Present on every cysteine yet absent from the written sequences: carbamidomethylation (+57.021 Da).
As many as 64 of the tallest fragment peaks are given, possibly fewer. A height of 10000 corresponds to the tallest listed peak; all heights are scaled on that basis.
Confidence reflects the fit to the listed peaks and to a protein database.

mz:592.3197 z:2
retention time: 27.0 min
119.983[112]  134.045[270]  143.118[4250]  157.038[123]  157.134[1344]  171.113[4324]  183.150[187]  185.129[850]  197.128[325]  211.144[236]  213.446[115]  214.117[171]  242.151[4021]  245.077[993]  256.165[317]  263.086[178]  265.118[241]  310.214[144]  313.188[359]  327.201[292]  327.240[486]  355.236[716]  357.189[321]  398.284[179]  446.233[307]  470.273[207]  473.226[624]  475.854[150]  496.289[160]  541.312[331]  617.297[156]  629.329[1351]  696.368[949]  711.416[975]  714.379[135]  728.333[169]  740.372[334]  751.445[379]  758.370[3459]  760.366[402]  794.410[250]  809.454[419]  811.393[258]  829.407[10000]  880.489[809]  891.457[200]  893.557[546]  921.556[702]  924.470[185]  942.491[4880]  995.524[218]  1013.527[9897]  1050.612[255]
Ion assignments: 134.045 is y1; 143.118 is a2; 157.134 is int AL-CO; 171.113 is b2; 183.150 is int PI-CO; 185.129 is int AL; 211.144 is int PI; 242.151 is b3; 245.077 is y2-H2O; 256.165 is int ALA; 263.086 is y2; 327.240 is a4; 355.236 is b4; 357.189 is int AER; 470.273 is int LAER; 473.226 is y4; 496.289 is int ERPI; 629.329 is y5; 711.416 is b7; 758.370 is y6; 811.393 is y7-H2O; 829.407 is y7; 893.557 is a9; 921.556 is b9; 942.491 is y8; 995.524 is y9-H2O; 1013.527 is y9
Peptide matches:
1. AVALAERPIED (99%)
Modified residues: none
Formula: C51H86N14O18
Calculated monoisotopic mass: 1182.6245 Da
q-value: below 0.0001
Specificity: one end was not made by the enzyme

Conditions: Sample: Ferrimicrobium acidiphilum DSM 19497. Experimental condition: strain: DSM 19497; material: cells. Cleaved with trypsin. Data were collected with HCD fragmentation on Orbitrap Fusion.